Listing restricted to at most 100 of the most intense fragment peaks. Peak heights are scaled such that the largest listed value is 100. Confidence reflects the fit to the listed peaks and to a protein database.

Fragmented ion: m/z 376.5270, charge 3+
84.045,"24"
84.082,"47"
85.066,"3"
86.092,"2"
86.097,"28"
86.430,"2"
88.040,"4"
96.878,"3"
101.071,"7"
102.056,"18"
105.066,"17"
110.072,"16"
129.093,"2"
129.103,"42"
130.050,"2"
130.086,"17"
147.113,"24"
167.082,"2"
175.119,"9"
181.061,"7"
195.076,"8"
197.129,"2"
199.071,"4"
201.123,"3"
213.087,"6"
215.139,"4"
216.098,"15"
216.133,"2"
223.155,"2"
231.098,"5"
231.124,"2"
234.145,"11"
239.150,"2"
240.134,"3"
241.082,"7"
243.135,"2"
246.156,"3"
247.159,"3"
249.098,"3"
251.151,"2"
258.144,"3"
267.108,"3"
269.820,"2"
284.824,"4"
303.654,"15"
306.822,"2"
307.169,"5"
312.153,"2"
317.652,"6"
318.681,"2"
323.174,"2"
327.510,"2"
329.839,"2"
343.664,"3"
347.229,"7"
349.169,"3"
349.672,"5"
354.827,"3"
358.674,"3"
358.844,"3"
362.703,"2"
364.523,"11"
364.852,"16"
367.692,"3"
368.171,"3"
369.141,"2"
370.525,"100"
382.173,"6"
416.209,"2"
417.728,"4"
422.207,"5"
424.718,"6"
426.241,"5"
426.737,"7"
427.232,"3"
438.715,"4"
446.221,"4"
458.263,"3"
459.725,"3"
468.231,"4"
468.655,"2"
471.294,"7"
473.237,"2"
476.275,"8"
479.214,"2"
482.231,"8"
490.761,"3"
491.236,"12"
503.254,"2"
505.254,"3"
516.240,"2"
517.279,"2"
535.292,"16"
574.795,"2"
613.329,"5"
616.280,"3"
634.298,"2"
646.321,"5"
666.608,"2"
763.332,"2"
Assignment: EEQKHELSK (98%)
Modified residues: none; Formula: C47H78N14O18; Monoisotopic mass: 1126.5619 Da; Mass error: -2.4 ppm; Matched intensity: 62%; Bond coverage: 5 of 8; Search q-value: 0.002; Measured neutral mass: 1126.559 Da; Order not fixed by the main ion series: E1-K4
Ions assigned: imm. E-H2O 84.045; imm. K-NH3 84.082; imm. L/I 86.097; imm. Q 101.071; a1 102.056; imm. H 110.072; y1-H2O 129.103; y1-NH3 130.086; y1 147.113; int(LS) 201.123; int(EL-CO) 215.139; y2-H2O 216.133; a2 231.098; y2 234.145; b2-H2O 241.082; int(EL) 243.135; int(HE-H2O) 249.098; int(HE) 267.108; y5 2+ 307.169; b5-H2O 2+ 317.652; y3 347.229; y6-NH3 2+ 362.703; b3-H2O 369.141; p-H2O 3+ 370.525; b6-H2O 2+ 382.173; y7-H2O 2+ 426.241; y7-NH3 2+ 426.737; b7-H2O 2+ 438.715; y4-H2O 458.263; y4 476.275; b8-H2O 2+ 482.231; y8-H2O 2+ 490.761; b8 2+ 491.236; y5 613.329; b5-H2O 634.298; b6-H2O 763.332

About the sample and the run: Species sampled: Saccharomyces cerevisiae. Recorded for this sample: treatment: anti-FLAG pull-down (bait Xrn1-FLAG); extract: SDS-PAGE in-gel tryptic digest. The proteins had been digested by trypsin. Fragmentation was carried out by HCD, with Q Exactive as the instrument.